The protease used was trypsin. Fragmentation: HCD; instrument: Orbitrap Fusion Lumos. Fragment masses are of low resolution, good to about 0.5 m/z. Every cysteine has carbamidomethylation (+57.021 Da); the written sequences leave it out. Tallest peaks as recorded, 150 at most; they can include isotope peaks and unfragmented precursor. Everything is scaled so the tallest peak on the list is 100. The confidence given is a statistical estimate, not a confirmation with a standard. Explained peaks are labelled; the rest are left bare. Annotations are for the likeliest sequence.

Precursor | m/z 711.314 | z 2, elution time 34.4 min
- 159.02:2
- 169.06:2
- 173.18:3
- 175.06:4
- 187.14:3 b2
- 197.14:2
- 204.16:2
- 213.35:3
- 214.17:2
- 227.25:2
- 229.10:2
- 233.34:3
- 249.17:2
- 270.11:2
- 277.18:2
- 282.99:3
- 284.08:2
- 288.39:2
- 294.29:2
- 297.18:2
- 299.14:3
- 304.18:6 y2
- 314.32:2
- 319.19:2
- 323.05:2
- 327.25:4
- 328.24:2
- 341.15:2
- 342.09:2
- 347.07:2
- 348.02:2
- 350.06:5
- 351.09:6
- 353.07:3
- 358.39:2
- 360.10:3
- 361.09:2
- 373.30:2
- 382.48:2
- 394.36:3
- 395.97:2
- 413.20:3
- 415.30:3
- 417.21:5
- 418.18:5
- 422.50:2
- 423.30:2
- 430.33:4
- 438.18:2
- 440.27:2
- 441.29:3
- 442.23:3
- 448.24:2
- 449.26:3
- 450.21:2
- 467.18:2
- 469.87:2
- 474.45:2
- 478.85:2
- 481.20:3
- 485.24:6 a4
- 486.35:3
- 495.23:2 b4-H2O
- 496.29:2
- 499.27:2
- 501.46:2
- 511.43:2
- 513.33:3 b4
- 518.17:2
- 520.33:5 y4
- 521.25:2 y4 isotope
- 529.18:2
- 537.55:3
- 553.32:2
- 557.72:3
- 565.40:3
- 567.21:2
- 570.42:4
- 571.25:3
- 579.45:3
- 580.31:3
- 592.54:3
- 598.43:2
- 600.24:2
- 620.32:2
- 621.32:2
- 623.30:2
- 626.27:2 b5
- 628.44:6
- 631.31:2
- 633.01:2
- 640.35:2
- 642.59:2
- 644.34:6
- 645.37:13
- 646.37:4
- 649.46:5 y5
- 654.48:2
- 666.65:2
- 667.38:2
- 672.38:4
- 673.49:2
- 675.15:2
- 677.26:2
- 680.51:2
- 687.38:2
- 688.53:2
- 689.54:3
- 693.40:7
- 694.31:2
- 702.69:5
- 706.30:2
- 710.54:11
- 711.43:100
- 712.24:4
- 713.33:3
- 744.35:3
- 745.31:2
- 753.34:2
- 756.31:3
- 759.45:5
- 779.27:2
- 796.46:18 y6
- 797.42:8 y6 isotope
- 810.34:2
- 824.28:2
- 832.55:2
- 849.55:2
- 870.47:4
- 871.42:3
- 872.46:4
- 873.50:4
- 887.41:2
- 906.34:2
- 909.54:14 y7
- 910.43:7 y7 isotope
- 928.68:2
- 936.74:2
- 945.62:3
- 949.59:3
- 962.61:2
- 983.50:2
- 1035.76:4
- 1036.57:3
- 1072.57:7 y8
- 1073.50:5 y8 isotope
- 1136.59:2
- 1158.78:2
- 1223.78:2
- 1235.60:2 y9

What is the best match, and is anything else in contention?
ADYYIFETDER (prob. 99%)

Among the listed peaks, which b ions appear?
b2, b4 and b5.

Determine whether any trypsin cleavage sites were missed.
None were missed.

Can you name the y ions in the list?
y2, y4, y5, y6, y7, y8 and y9.

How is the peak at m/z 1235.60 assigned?
That's y9 at m/z 1235.60, in other words the last 9 residues (YYIFETDER), charge 1+.